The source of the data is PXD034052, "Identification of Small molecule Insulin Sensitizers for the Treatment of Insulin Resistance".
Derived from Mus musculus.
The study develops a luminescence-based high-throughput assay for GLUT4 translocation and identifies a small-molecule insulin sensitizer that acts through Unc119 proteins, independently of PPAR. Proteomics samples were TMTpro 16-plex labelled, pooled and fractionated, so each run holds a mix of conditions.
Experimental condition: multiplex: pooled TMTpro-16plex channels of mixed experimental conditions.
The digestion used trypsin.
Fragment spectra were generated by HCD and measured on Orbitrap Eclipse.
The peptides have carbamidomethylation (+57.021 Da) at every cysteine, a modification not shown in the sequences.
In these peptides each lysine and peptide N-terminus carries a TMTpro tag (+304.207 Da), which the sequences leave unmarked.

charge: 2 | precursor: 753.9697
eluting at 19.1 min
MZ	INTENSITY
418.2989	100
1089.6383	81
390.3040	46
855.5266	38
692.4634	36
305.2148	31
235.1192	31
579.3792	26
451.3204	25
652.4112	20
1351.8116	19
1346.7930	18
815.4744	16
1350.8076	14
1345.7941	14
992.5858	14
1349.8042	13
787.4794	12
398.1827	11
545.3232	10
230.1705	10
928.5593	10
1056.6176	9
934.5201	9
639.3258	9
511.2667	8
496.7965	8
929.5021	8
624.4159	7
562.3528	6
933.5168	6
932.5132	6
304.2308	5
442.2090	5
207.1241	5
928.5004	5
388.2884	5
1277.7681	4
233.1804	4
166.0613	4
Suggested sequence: LPHYLQK [very strong]
PTMs: only the fixed ones; Formula: C59[13C]14H117N13[15N]4O16; Precursor mass error: +2.2 ppm; Intensity explained: 79%; Protein's organism: Mus musculus; Precursor neutral mass: 1505.925 Da
Identified fragments: 418.2989 [b1]; 1089.6383 [y6]; 390.3040 [a1]; 855.5266 [y4]; 692.4634 [y3]; 305.2148 [cleaved tag]; 235.1192 [internal PH]; 579.3792 [y2]; 451.3204 [y1]; 652.4112 [b3]; 815.4744 [b4]; 992.5858 [y5]; 787.4794 [a4]; 398.1827 [internal PHY]; 545.3232 [y6++]; 928.5593 [b5]; 1056.6176 [b6]; 639.3258 [internal PHYLQ]; 511.2667 [internal PHYL]; 496.7965 [y5++]; 624.4159 [a3]; 562.3528 [y2-NH3]; 207.1241 [internal PH-CO]